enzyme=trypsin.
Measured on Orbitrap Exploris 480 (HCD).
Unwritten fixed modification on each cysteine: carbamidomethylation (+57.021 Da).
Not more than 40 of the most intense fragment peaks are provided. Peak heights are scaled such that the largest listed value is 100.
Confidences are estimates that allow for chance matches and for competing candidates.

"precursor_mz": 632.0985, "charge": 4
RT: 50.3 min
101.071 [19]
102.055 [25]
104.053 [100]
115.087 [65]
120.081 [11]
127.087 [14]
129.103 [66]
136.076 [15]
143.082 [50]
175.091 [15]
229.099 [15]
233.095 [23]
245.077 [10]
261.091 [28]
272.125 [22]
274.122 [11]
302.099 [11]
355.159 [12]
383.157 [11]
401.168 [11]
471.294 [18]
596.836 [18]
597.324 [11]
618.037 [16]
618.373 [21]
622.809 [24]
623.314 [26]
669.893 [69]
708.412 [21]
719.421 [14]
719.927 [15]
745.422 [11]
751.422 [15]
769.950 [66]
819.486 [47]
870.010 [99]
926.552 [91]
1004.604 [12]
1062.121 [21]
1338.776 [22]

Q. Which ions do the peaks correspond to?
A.
471.294  y4
1338.776  y11
669.893  y11^2+
719.421  y12^2+
769.950  y13^2+
819.486  y14^2+
870.010  y15^2+
926.552  y16^2+
618.037  y16^3+
1004.604  y18^2+
708.412  y19^3+
751.422  y20^3+
143.082  b2
274.122  b3
129.103  y1-H2O
115.087  a2
233.095  int ME-CO
245.077  int EN(+0.98)
261.091  int ME
272.125  int N(+0.98)GV
302.099  int EN(+0.98)G
401.168  int EN(+0.98)GV
101.071  imm Q
102.055  imm E
104.053  imm M
618.373  y16^3+ isotope
719.927  y12^2+ isotope

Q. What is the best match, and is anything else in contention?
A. AAMEN(+0.98)GVLTVTVPKEEQKKPQVK, 95%

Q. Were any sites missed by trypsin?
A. 2; cleavage was missed after K14 and K18.

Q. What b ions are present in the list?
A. b2 and b3.

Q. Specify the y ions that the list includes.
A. y4, y11, y12, y13, y14, y15, y16, y18, y19 and y20.